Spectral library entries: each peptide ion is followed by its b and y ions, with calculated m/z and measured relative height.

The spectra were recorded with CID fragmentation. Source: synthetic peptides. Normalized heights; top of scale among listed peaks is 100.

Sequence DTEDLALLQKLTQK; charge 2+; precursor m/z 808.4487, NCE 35
275.17	7	y2
346.12	10	b3
376.22	27	y3
461.15	28	b4
486.32	3	y8^2
489.30	32	y4
521.83	10	y9^2
564.30	2	b10^2
574.24	17	b5
578.38	37	y10^2
617.40	40	y5
620.84	2	b11^2
635.89	21	y11^2
645.27	41	b6
671.37	6	b12^2
700.41	18	y12^2
735.40	1	b13^2
745.46	56	y6
750.94	49	y13^2
758.36	37	b7
858.54	100	y7
871.44	30	b8
971.62	98	y8
999.50	9	b9
1042.66	87	y9
1127.59	6	b10
1155.75	23	y10
1240.68	45	b11
1270.77	9	y11
1341.73	15	b12
1399.82	2	y12
1469.78	12	b13

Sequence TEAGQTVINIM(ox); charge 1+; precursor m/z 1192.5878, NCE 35
359.16	1	b4
393.18	2	y3
487.21	4	b5
506.26	11	y4
588.26	2	b6
605.33	5	y5
687.33	10	b7
706.38	4	y6
800.41	21	b8
834.44	3	y7
891.46	5	y8
914.46	17	b9
962.50	12	y9
1027.54	100	b10
1091.54	1	y10

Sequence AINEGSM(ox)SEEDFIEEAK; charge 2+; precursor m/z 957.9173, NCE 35
299.17	2	b3
347.19	5	y3
428.21	6	b4
476.24	32	y4
485.24	2	b5
555.25	2	y9^2
572.27	3	b6
589.32	24	y5
598.77	1	y10^2
672.29	1	y11^2
715.80	3	y12^2
719.30	10	b7
736.39	21	y6
744.31	5	y13^2
806.33	5	b8
808.84	13	y14^2
851.41	26	y7
865.86	100	y15^2
922.40	6	y16^2
935.38	12	b9
980.46	32	y8
1064.42	8	b10
1109.50	22	y9
1179.45	13	b11
1196.53	65	y10
1326.52	14	b12
1343.57	27	y11
1430.60	25	y12
1439.60	31	b13
1487.62	57	y13
1568.64	14	b14
1616.66	18	y14
1697.68	13	b15
1730.71	4	y15
1768.72	10	b16

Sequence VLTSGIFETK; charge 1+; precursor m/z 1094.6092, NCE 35
314.21	2	b3
377.20	5	y3
401.24	1	b4
458.26	12	b5
524.27	100	y4
571.34	20	b6
637.36	21	y5
694.38	47	y6
718.41	22	b7
781.41	65	y7
847.46	39	b8
882.46	87	y8
948.50	22	b9
995.54	11	y9

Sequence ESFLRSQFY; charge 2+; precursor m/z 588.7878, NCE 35
182.08	29	y1
217.08	3	b2
329.15	100	y2
350.67	1	y5^2
360.69	1	b6^2
364.15	7	b3
407.22	9	y6^2
424.72	3	b7^2
457.21	7	y3
477.23	6	b4
480.75	23	y7^2
498.25	98	b8^2
524.27	3	y8^2
544.24	25	y4
633.34	21	b5
700.34	42	y5
720.37	5	b6
813.43	18	y6
848.43	50	b7
960.49	22	y7
995.49	41	b8
1047.53	1	y8

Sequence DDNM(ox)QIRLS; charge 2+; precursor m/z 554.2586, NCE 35
219.13	10	y2
231.06	1	b2
308.69	1	y5^2
345.10	2	b3
375.24	100	y3
382.21	1	y6^2
439.23	20	y7^2
445.20	40	b7^2
488.32	32	y4
492.14	19	b4
496.75	7	y8^2
501.74	91	b8^2
616.38	13	y5
620.20	9	b5
733.28	48	b6
763.41	7	y6
877.46	3	y7
889.38	36	b7
992.48	1	y8
1002.47	2	b8

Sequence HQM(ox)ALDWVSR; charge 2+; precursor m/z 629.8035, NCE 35
175.12	1	y1
262.15	16	y2
266.12	22	b2
299.14	1	b5^2
356.66	3	b6^2
361.22	10	y3
388.21	1	y6^2
413.16	3	b3
484.20	4	b4
497.24	5	y8^2
499.23	7	b8^2
542.75	8	b9^2
547.30	100	y4
561.27	26	y9^2
662.33	31	y5
712.31	47	b6
775.41	16	y6
846.45	29	y7
898.39	5	b7
993.48	64	y8
997.46	12	b8
1084.49	5	b9
1121.54	15	y9

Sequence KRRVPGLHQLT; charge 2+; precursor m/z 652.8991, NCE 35
285.20	3	b2
306.18	1	y5^2
319.22	1	b5^2
361.21	3	y3
383.22	5	y7^2
404.27	1	b7^2
441.30	5	b3
472.80	10	b8^2
498.27	9	y4
536.83	23	b9^2
540.37	6	b4
588.85	18	y10^2
593.37	100	b10^2
611.35	4	y5
637.43	13	b5
668.37	1	y6
765.43	15	y7
807.53	5	b7
864.49	7	y8
944.59	3	b8
1020.59	8	y9
1072.65	1	b9
1176.70	2	y10
1185.73	3	b10

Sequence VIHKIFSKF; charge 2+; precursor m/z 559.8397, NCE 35
166.09	15	y1
213.16	2	b2
294.18	6	y2
296.20	13	b5^2
321.19	3	y5^2
350.22	8	b3
381.21	4	y3
385.23	15	y6^2
413.25	100	b7^2
453.76	43	y7^2
477.30	74	b8^2
478.31	30	b4
510.31	10	y8^2
528.28	26	y4
591.40	3	b5
641.37	9	y5
738.47	2	b6
769.46	7	y6
825.50	9	b7
906.52	7	y7
953.59	14	b8
1019.60	1	y8

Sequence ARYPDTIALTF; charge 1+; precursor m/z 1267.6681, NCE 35
380.22	1	y3
391.21	4	b3
488.26	1	b4
564.34	1	y5
603.29	100	b5
665.39	1	y6
704.34	5	b6
817.42	4	b7
877.47	2	y8
888.46	8	b8
1001.54	13	b9
1040.53	5	y9
1102.59	18	b10
1196.63	2	y10

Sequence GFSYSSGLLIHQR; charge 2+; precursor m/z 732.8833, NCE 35
205.10	1	b2
292.13	7	b3
303.18	25	y2
390.25	1	y6^2
418.76	2	y7^2
440.24	100	y3
455.19	2	b4
462.27	4	y8^2
505.79	14	y9^2
542.22	4	b5
553.32	73	y4
587.32	26	y10^2
629.26	3	b6
630.84	59	y11^2
645.83	1	b12^2
666.40	67	y5
686.28	3	b7
704.37	11	y12^2
779.49	19	y6
799.36	7	b8
836.51	62	y7
912.45	15	b9
923.54	67	y8
1010.57	72	y9
1025.53	16	b10
1162.59	36	b11
1173.64	12	y10
1260.67	10	y11
1290.65	13	b12

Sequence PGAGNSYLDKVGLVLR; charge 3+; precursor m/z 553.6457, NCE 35
155.08	1	b2
175.12	5	y1
194.14	1	y3^2
226.12	10	b3
250.68	1	y4^2
279.19	1	y5^2
283.14	2	b4
288.20	3	y2
328.73	3	y6^2
387.27	9	y3
392.77	14	y7^2
397.18	5	b5
450.29	6	y8^2
484.22	5	b6
500.36	15	y4
502.25	4	b10^2
506.83	13	y9^2
557.38	10	y5
580.29	3	b12^2
588.36	7	y10^2
631.88	6	y11^2
636.83	2	b13^2
647.28	6	b7
656.45	40	y6
686.37	4	b14^2
688.90	8	y12^2
717.41	75	y13^2
752.93	42	y14^2
760.36	7	b8
781.44	100	y15^2
784.54	4	y7
875.39	25	b9
899.57	6	y8
1003.48	11	b10
1012.65	2	y9
1102.55	1	b11
1159.57	1	b12
1175.71	1	y10

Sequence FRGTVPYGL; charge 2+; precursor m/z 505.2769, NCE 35
189.12	12	y2
231.63	1	b4^2
281.16	1	b5^2
304.18	1	b2
329.69	3	b6^2
352.19	2	y3
361.20	1	b3
411.22	4	b7^2
439.73	43	b8^2
449.24	90	y4
462.25	3	b4
548.31	3	y5
561.31	100	b5
649.36	1	y6
658.37	3	b6
706.38	1	y7
821.43	29	b7
862.48	1	y8
878.45	10	b8